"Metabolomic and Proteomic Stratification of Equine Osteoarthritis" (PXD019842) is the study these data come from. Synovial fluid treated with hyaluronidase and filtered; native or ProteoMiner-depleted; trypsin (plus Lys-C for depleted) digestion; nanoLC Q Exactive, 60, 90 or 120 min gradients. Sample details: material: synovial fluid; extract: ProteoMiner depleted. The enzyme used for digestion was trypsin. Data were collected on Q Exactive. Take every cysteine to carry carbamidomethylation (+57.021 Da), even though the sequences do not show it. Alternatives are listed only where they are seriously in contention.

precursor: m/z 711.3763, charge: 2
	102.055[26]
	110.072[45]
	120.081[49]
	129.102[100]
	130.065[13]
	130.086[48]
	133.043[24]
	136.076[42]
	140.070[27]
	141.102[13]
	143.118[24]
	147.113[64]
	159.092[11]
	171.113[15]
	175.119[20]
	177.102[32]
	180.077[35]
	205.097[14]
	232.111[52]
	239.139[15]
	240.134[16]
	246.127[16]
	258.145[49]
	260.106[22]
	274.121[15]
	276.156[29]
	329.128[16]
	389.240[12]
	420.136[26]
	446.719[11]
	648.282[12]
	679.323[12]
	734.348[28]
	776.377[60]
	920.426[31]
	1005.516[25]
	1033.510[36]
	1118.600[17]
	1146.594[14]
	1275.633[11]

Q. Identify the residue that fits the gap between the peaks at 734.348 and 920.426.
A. The residue matching the gap of 186.078 is tryptophan (W), residue mass 186.079.

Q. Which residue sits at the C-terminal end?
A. Lysine (K)

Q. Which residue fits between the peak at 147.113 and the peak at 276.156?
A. The gap comes to 129.043. The residue that fits is glutamate (E), residue mass 129.043.

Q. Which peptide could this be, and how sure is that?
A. VAEYRDWILEK
Estimated probability: 0.99
Other contenders: none close

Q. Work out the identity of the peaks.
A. y1 (147.113), y2 (276.156), y3 (389.240), b2 (171.113), b6 (734.348), b7 (920.426), b8 (1033.510), b9 (1146.594), b10 (1275.633), y1-H2O (129.102), y1-NH3 (130.086), y2-H2O (258.145), a2 (143.118), a8 (1005.516), a9 (1118.600), Imm-E (102.055), Imm-Y (136.076), Imm-W (159.092)

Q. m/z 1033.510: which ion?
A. What appears at m/z 1033.510 is b8, namely the first 8 residues (VAEYRDWI), charge 1+.

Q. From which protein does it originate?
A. Kallikrein B1 (KLKB1, A0A5F5PM23), residues 974 to 984.